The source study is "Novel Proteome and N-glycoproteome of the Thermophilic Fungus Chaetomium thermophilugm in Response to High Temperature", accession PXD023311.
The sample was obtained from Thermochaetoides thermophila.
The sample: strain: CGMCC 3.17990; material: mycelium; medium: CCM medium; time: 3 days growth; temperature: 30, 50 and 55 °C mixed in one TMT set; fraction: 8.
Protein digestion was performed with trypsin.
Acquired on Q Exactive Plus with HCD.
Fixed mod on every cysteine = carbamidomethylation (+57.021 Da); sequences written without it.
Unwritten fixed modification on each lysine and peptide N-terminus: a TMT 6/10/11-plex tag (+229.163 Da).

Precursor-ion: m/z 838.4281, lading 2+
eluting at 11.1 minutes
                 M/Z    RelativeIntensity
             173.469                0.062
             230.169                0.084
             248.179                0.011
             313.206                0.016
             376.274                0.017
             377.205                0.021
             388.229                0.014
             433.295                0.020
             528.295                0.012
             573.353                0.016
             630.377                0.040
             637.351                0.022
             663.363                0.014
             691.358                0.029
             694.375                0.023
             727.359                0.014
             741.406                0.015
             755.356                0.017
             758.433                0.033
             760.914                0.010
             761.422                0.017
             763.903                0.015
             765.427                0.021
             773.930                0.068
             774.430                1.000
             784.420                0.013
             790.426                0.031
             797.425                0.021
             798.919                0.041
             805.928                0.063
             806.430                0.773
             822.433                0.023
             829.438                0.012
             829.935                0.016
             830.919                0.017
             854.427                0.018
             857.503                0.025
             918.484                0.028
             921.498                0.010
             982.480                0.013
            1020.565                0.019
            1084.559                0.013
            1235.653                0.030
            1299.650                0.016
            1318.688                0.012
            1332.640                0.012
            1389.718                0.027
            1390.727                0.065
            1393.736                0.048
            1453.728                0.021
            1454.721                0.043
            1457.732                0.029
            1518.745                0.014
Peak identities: y1+ +K 376.274; y2+ +G 433.295; y4+ +GM[+15.9949] 637.351; y5+ +G 694.375; y6+ +Q 822.433; y7+ +V 921.498; y8+ +Y 1084.559; y11+ +GGT 1299.650; b1+ +M[+15.9949] 377.205; b5+ 755.356; b6+ +V 854.427; b7+ +Q 982.480; y4-CH4SO+ 573.353; y5-CH4SO+ 630.377; y6-CH4SO+ 758.433; y7-CH4SO+ 857.503; y8-CH4SO+ 1020.565; y11-CH4SO+ 1235.653; b4-CH4SO+ 528.295; b5-CH4SO+ 691.358; b6-CH4SO+ 790.426; b7-CH4SO+ 918.484; a5+ 727.359; precursor-CH4SO++ 806.430; whole tag 230.169
Rank 1: M[+15.9949]GGTYVQGGM[+15.9949]GK
Probability correct: 0.90
Elemental formula: C65[13C]8H120N16[15N]2O22S2 | Matched intensity: 44% | Bond coverage: 8 of 11 | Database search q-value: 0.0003 | Protein match: L-arabinitol 4-dehydrogenase (CTHT_0073860, G0SHY8) | Residues: 267-278 | Protein's organism: Chaetomium thermophilum | Measured neutral mass: 1674.842 Da